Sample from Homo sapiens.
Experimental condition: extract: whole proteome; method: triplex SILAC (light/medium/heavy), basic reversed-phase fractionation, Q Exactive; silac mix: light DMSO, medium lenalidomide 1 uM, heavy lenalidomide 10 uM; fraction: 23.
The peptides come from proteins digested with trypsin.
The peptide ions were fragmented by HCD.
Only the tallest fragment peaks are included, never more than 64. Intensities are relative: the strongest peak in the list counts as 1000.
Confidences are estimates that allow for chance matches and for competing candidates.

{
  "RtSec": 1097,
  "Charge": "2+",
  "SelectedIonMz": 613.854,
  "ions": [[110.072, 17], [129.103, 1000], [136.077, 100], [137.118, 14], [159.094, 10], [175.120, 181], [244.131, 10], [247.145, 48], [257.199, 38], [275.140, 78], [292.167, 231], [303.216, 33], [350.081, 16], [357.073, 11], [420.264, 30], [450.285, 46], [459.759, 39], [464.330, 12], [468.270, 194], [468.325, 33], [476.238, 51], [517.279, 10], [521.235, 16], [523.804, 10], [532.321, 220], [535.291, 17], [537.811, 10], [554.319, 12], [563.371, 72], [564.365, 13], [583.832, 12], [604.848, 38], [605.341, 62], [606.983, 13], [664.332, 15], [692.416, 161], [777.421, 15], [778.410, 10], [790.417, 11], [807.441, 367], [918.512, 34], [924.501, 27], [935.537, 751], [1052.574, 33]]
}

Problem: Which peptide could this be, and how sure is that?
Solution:
#1 YKKDELFKR, 99%

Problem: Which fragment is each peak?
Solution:
* 136.08 = immonium Y
* 175.12 = y1+
* 244.13 = int KD
* 257.20 = int KK
* 275.14 = b2-NH3+
* 292.17 = b2+
* 303.22 = y2+
* 420.26 = b3+
* 450.29 = y3+
* 459.76 = y7-NH3++
* 468.27 = y7++
* 517.28 = b4-H2O+
* 523.80 = y8-NH3++
* 532.32 = y8++
* 535.29 = b4+
* 563.37 = y4+
* 604.85 = precursor-H2O++
* 605.34 = precursor-NH3++
* 664.33 = b5+
* 692.42 = y5+
* 777.42 = b6+
* 790.42 = y6-NH3+
* 807.44 = y6+
* 918.51 = y7-NH3+
* 935.54 = y7+
* 1052.57 = b8+

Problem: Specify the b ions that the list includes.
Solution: b2, b3, b4, b5, b6 and b8.

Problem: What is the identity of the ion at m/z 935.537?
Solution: m/z 935.537 is labelled y7+, which refers to the last 7 residues (KDELFKR), charge 1+.

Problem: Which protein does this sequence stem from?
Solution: Centrosomal protein of 41 kDa (CEP41, Q9BYV8), residues 52 to 60.

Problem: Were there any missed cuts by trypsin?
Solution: 3 skipped, after K2, K3 and K8.